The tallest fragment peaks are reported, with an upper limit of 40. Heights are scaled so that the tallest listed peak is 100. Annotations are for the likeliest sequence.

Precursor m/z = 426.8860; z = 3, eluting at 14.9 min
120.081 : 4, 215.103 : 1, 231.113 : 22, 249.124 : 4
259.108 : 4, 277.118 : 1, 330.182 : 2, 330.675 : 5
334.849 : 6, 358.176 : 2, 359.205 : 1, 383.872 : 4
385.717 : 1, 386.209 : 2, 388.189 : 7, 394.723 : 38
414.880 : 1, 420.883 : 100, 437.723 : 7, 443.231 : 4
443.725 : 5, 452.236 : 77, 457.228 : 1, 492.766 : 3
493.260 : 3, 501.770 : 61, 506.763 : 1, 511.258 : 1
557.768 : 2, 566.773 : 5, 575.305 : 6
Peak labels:
359.205	y5^2+
394.723	y6^2+
452.236	y7^2+
501.770	y8^2+
334.849	y8^3+
575.305	y9^2+
383.872	y9^3+
277.118	b2
566.773	b9^2+
385.717	y6-H2O^2+
386.209	y6-NH3^2+
443.231	y7-H2O^2+
443.725	y7-NH3^2+
492.766	y8-H2O^2+
493.260	y8-NH3^2+
259.108	b2-H2O
358.176	b3-H2O
557.768	b9-H2O^2+
249.124	a2
420.883	precursor-H2O^3+
215.103	internal-VD
120.081	Imm-F
Candidate sequences:
- EFVDAREREK (confidence 99%)
Modified residues: none
Elemental formula: C54H87N17O19
Calculated monoisotopic mass: 1277.6364 Da
Mass error: -0.2 ppm
Share of listed intensity explained: 88%
Neutral mass: 1277.636 Da

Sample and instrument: Sample conditions: run type: standard. Tandem mass spectra were obtained by HCD. The sample consists of synthetic peptides.